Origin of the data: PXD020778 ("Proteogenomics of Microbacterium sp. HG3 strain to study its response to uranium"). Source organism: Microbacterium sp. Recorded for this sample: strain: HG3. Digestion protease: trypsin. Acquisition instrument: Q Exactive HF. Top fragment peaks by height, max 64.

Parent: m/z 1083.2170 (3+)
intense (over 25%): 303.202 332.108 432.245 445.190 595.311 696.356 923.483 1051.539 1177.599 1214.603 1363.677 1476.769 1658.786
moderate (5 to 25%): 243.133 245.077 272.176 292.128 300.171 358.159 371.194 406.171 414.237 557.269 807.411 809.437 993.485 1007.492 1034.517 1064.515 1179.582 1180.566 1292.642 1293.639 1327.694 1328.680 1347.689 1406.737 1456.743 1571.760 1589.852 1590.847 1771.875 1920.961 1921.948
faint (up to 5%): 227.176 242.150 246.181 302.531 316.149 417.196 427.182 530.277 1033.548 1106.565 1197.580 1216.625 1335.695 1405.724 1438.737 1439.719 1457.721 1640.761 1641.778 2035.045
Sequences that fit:
1. AIGEWALEHGIWIISDEIYQNLTYEGVK - secure
Modifications: none | Elemental formula: C151H223N35O45 | Theoretical neutral mass: 3246.6237 Da | Precursor mass error: +1.7 ppm | Matched intensity: 86% | Bond coverage: 21 of 27 | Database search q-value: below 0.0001 | Measured neutral mass: 3246.629 Da | Order not shown by the fragments: A1-G3, A6-H9, V27-K28
Assignments: int II 227.176 | b3+ 242.150 | int LE 243.133 | int DE 245.077 | y2+ 246.181 | int IW-CO 272.176 | int YQ 292.128 | int IW 300.171 | y3+ 303.202 | int ISD 316.149 | int SDE 332.108 | int DEI 358.159 | b4+ 371.194 | int YQN 406.171 | y4-H2O+ 414.237 | y4+ 432.245 | int ISDE 445.190 | b5+ 557.269 | y5+ 595.311 | y6+ 696.356 | y7+ 809.437 | y8+ 923.483 | b9+ 1007.492 | y9-NH3+ 1034.517 | y9+ 1051.539 | b10+ 1064.515 | b11+ 1177.599 | y10-NH3+ 1197.580 | y10+ 1214.603 | y11+ 1327.694 | b12+ 1363.677 | y12-H2O+ 1438.737 | y12-NH3+ 1439.719 | y12+ 1456.743 | b13+ 1476.769 | y13+ 1571.760 | b14+ 1589.852 | b14+ M+1 1590.847 | y14-H2O+ 1640.761 | y14-NH3+ 1641.778 | y14+ 1658.786 | y15+ 1771.875 | b17+ 1920.961